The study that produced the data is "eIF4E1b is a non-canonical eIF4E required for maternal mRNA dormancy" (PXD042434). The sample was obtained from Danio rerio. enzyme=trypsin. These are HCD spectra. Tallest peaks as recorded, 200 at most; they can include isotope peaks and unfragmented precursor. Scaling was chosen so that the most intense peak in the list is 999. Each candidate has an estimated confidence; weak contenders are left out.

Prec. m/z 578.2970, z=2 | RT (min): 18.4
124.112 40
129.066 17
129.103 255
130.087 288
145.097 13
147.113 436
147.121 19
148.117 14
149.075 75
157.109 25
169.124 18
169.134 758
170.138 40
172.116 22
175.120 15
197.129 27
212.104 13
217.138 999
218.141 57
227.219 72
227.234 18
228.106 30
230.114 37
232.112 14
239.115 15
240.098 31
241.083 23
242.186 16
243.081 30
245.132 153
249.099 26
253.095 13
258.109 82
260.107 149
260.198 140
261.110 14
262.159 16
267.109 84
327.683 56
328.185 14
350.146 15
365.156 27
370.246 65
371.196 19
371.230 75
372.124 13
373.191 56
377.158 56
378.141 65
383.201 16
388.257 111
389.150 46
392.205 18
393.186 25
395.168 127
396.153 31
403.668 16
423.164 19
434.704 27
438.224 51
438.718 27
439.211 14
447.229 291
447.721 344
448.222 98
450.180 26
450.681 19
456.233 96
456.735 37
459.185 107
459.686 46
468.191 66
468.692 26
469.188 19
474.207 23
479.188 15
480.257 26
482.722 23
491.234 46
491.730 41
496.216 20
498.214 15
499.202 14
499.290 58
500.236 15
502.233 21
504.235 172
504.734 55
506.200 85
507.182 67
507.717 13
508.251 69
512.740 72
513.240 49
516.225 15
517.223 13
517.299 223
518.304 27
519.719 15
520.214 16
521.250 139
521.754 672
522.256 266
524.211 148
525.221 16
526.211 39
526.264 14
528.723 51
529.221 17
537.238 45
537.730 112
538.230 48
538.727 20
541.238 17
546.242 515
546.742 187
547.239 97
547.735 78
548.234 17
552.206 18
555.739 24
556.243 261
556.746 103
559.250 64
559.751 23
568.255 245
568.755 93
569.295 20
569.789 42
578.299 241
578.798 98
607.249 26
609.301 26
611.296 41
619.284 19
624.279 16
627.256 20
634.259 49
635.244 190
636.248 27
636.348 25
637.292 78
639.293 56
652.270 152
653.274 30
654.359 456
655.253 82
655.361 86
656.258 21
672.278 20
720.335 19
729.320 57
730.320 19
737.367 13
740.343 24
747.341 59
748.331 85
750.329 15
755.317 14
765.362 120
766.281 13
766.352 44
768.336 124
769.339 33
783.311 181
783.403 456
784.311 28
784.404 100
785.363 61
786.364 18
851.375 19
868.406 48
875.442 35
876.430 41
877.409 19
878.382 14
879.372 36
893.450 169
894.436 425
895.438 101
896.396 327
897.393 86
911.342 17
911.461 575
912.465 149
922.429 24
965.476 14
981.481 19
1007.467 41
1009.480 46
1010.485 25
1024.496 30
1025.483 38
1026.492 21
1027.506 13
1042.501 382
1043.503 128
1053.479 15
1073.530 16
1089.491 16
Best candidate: IMQEHEQIK - high
PTMs: none
Elemental formula: C49H82N14O16S
Monoisotopic mass: 1154.5754 Da
Matched intensity: 61%
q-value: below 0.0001
Neutral mass: 1154.579 Da
Ion assignments:
ion	m/z
y1-H2O	129.103
y1-NH3	130.087
y1	147.113
y1+i	148.117
a2	217.138
a2+i	218.141
internal-QE-CO	230.114
internal-MQ-CO	232.112
internal-EH-CO	239.115
internal-QE-H2O	240.098
y2-H2O	242.186
b2	245.132
internal-EH-H2O	249.099
internal-QE	258.109
internal-MQ	260.107
y2	260.198
internal-MQ+i	261.110
internal-EH	267.109
y5(2+)	327.683
y5(2+)+i	328.185
y3-H2O	370.246
internal-EQI	371.196
y3-NH3	371.230
b3	373.191
internal-QEH-H2O	377.158
internal-EHE-H2O	378.141
y6-H2O(2+)	383.201
y3	388.257
internal-MQE	389.150
y6(2+)	392.205
internal-QEH	395.168
internal-EHE	396.153
y7-H2O(2+)	447.229
y7-NH3(2+)	447.721
y7-NH3(2+)+i	448.222
y7(2+)	456.233
y7(2+)+i	456.735
y4-H2O	499.290
b4	502.233
internal-HEQI	508.251
y4	517.299
y4+i	518.304
y8(2+)	521.754
y8(2+)+i	522.256
internal-QEHE	524.211
internal-MQEH	526.211
p-H2O(2+)	569.295
p(2+)	578.299
p(2+)+i	578.798
a5	611.296
y5-H2O	636.348
b5	639.293
y5	654.359
y5+i	655.361
a6	740.343
b6-H2O	750.329
b6	768.336
b6+i	769.339
y6	783.403
y6+i	784.404
a7	868.406
b7-H2O	878.382
b7-NH3	879.372
y7-H2O	893.450
y7-NH3	894.436
y7-NH3+i	895.438
b7	896.396
b7+i	897.393
y7	911.461
y7+i	912.465
a8	981.481
b8	1009.480
b8+i	1010.485
y8-H2O	1024.496
y8-NH3	1025.483
y8-NH3+i	1026.492
y8	1042.501
y8+i	1043.503